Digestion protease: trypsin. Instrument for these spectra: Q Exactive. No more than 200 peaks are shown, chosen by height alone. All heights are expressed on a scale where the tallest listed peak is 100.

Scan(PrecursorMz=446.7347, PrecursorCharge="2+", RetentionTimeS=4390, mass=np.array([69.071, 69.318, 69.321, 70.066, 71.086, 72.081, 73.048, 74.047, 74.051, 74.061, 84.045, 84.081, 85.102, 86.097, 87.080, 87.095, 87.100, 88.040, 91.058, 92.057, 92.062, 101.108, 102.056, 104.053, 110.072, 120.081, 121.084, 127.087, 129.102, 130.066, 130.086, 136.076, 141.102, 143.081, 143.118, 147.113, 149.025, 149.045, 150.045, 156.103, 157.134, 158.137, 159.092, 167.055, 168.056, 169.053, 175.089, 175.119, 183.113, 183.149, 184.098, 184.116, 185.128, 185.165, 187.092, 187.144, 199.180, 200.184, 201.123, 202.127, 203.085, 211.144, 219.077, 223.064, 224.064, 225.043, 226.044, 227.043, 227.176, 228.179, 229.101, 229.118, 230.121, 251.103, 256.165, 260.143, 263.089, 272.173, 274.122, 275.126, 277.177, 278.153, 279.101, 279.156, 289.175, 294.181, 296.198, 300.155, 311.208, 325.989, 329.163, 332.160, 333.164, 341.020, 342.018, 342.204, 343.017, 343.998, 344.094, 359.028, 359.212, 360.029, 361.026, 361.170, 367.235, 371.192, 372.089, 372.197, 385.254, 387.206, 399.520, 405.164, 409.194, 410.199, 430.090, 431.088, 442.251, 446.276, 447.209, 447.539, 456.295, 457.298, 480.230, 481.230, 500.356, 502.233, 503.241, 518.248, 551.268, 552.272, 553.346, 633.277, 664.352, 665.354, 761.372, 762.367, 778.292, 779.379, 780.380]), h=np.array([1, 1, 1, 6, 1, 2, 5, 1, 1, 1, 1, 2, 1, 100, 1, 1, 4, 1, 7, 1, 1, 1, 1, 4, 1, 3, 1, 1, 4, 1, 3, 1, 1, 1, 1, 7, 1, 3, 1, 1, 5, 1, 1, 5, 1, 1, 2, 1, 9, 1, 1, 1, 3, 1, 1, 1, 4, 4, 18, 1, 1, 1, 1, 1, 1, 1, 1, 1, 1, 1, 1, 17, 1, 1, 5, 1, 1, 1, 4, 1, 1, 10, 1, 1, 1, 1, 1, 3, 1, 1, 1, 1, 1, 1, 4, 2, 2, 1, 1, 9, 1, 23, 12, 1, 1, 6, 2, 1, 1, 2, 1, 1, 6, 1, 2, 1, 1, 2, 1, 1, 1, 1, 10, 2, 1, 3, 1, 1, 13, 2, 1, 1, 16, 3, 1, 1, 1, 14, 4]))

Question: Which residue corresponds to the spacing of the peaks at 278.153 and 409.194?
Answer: Gap of 131.041 observed, consistent with residue mass 131.040 for methionine (M).

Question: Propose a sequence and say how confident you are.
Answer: LDLAAMMK, probability 99%

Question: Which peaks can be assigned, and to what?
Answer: 147.11 [y1]; 278.15 [y2]; 409.19 [y3]; 480.23 [y4]; 551.27 [y5]; 664.35 [y6]; 779.38 [y7]; 229.12 [b2]; 342.20 [b3]; 129.10 [y1-H2O]; 130.09 [y1-NH3]; 260.14 [y2-H2O]; 761.37 [y7-H2O]; 201.12 [a2]; 143.08 [internal-AA]; 157.13 [internal-LA-CO]; 175.09 [internal-AM-CO]; 185.13 [internal-LA]; 203.09 [internal-AM]; 256.17 [internal-LAA]; 263.09 [internal-MM]; 274.12 [internal-AAM]; 300.16 [internal-DLA]; 371.19 [internal-DLAA]; 387.21 [internal-LAAM]; 405.16 [internal-AAMM]; 84.08 [imm K-NH3]; 86.10 [imm L/I]; 88.04 [imm D]; 101.11 [imm K]; 104.05 [imm M]; 87.10 [imm L/I isotope]; 158.14 [internal-LA-CO isotope]; 202.13 [a2 isotope]; 230.12 [b2 isotope]; 275.13 [internal-AAM isotope]; 279.16 [y2 isotope]; 372.20 [internal-DLAA isotope]; 410.20 [y3 isotope]; 481.23 [y4 isotope]; 552.27 [y5 isotope]; 665.35 [y6 isotope]; 780.38 [y7 isotope]

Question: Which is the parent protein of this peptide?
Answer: Dihydrolipoyl dehydrogenase (F7D13_04260, A0ABX6EES5, Methylocystis rosea), residues 78 to 85 (other genes whose proteins hold it: 1).